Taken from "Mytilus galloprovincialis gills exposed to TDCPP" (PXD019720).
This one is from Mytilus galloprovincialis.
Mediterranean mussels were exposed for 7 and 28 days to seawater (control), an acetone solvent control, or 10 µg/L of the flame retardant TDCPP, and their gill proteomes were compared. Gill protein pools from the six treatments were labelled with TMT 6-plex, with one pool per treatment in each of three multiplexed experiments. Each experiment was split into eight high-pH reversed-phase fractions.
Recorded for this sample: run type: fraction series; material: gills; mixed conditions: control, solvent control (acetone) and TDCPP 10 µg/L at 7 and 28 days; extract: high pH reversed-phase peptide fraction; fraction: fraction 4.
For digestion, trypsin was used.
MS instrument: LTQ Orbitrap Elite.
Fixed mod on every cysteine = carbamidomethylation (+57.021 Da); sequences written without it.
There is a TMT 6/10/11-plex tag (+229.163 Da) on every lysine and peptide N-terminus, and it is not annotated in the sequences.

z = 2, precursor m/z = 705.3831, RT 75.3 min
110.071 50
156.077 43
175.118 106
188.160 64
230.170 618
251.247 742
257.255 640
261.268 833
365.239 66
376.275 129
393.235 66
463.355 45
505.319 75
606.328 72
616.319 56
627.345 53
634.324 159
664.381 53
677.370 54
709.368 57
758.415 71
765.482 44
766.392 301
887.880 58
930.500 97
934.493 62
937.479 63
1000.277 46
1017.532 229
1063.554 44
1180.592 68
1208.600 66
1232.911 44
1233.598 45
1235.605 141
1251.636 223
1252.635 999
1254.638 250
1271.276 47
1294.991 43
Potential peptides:
#1 YSTAGGPLSTAR, probability 99%
Calculated monoisotopic mass: 1408.7513 Da
Precursor mass error: +0.2 ppm
Share of listed intensity explained: 25%
Backbone bonds with an ion: 7 of 11
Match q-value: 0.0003
Order taken from the database: T3-A4, P7-S9, T10-A11
Peak identities: y1+ +R (175.118) | y8+ (758.415) | y10+ +TA (930.500) | y11+ +S (1017.532) | b1+ +Y (393.235) | b5+ (709.368) | b6+ +G (766.392) | b9+ +PLS (1063.554) | y6-NH3+ (627.345) | a1+ (365.239) | tag ion (230.170)